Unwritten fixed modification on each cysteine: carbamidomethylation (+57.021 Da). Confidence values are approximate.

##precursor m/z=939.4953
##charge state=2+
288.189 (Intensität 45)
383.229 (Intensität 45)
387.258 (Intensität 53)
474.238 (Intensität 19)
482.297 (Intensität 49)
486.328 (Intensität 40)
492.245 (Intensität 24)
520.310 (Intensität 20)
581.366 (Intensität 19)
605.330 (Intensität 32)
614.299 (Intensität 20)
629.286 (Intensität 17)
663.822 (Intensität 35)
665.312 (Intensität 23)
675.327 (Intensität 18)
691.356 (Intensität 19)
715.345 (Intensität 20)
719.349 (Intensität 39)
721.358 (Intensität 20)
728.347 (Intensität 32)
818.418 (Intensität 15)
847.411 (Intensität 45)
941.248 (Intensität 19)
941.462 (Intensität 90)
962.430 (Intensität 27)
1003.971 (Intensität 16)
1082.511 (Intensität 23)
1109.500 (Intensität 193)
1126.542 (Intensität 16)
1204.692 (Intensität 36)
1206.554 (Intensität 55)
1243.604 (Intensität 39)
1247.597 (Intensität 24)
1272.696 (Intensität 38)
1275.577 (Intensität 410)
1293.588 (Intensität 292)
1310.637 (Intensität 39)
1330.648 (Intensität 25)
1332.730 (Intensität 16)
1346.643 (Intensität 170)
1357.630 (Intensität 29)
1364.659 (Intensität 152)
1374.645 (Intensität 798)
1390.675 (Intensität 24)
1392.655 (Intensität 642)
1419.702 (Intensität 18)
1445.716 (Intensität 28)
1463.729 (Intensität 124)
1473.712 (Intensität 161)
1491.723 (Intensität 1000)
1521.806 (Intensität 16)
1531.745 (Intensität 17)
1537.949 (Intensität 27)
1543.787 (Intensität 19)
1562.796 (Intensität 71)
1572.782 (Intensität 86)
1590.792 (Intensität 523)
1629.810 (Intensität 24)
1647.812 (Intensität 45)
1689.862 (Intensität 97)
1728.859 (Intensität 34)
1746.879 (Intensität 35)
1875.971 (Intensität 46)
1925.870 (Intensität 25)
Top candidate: TFYGLHQDFPSVVVVGL
Certainty: very strong, 99%
Mods: none
Molecular formula: C90H132N20O24
Precursor mass error: +2.0 ppm
Explained intensity: 81%
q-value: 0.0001
Protein's organism: Mus musculus
Cleavage: one end was not made by the enzyme
Residues the ladder does not order: T1-H6
What each peak is:
288.189,y(3)
387.258,y(4)
486.328,y(5)
719.349,b(6)
847.411,b(7)
962.430,b(8)
1109.500,b(9)
1206.554,b(10)
1293.588,b(11)
1392.655,b(12)
1491.723,b(13)
1590.792,b(14)
1689.862,b(15)
1746.879,b(16)
1275.577,b(11)-H2O
1374.645,b(12)-H2O
1473.712,b(13)-H2O
1572.782,b(14)-H2O
1728.859,b(16)-H2O
691.356,a(6)
1364.659,a(12)
1463.729,a(13)
1562.796,a(14)
383.229,int. PSVV
482.297,int. PSVVV
581.366,int. PSVVVV

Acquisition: The sample comes from Mus musculus. Digestion: trypsin. MS used: timsTOF Pro. These are deconvoluted peaks, so an ion of higher charge, the precursor included, can appear at its 1+ m/z.